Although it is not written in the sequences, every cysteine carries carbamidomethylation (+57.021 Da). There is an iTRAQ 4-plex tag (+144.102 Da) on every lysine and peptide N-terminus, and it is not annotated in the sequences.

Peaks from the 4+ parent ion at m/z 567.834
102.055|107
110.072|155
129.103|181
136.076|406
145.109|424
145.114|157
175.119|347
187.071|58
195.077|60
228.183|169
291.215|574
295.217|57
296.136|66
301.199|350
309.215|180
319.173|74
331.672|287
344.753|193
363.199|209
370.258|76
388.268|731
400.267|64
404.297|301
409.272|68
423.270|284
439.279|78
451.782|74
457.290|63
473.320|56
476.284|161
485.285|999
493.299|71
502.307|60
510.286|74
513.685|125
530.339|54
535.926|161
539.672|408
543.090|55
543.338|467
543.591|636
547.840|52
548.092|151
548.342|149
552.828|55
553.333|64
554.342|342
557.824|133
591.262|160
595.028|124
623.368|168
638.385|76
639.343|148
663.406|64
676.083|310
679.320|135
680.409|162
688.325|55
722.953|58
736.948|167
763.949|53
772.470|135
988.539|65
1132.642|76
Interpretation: ISKVEGTEIVKPS(ph)PK, near certain, 99%
Mods: phosphorylation on S13
Calculated mass: 2267.2989 Da
Intensity explained: 41%
Backbone bonds with an ion: 9 of 14
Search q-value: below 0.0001
Precursor neutral mass: 2267.307 Da
Fragment matches: 291.215 y1 | 388.268 y2 | 309.215 b3 2+ | 423.270 b5 2+ | 451.782 b6 2+ | 502.307 b7 2+ | 1132.642 b8 | 623.368 b9 2+ | 539.672 b11 3+ | 370.258 y2-H2O | 457.290 y3-H3PO4 | 554.342 y4-H3PO4 | 663.406 y10-H3PO4 2+ | 493.299 b7-H2O 2+ | 557.824 b8-H2O 2+ | 543.338 prec-H3PO4 4+ | 102.055 E immonium | 145.109 tag ion | 543.591 prec-H3PO4 4+ isotope

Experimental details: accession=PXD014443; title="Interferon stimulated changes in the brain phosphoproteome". Source species: Mus musculus. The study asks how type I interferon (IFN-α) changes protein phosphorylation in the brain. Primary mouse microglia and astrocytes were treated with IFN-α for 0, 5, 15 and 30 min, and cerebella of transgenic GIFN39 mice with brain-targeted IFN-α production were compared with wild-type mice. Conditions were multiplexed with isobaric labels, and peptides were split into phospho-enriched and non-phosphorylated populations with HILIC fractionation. The sample: material: primary astrocytes; extract: singly phosphorylated peptides; fraction: 2. Cleavage enzyme: trypsin. Recorded on Q Exactive.